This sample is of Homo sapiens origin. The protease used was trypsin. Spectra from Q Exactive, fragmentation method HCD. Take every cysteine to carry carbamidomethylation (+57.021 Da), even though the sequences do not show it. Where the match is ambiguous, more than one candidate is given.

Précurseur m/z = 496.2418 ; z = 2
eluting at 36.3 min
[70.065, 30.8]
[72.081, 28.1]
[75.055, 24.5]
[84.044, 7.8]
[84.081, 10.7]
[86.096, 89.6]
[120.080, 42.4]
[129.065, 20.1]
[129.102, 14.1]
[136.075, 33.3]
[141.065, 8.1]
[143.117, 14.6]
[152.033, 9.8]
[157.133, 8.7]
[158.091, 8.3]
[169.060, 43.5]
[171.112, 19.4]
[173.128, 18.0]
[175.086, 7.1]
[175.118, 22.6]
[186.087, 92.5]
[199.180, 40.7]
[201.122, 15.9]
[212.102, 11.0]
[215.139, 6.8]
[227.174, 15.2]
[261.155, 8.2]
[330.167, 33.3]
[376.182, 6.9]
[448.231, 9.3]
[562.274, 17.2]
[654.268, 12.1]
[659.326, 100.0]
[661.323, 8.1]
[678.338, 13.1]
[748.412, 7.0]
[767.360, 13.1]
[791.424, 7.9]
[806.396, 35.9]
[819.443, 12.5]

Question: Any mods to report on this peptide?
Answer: No modification to report.

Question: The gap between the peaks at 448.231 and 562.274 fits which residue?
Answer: Spacing 114.043 -> asparagine (N), residue mass 114.043.

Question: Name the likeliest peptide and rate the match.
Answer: {"GQFPNLCR": "99%"}

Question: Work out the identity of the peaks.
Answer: {"70.065": "P immonium", "84.044": "Q-NH3 immonium", "86.096": "L/I immonium", "120.080": "F immonium", "158.091": "a2", "169.060": "b2-NH3", "175.118": "y1", "186.087": "b2", "212.102": "int. PN", "330.167": "y5^2", "448.231": "y3", "562.274": "y4", "659.326": "y5", "806.396": "y6"}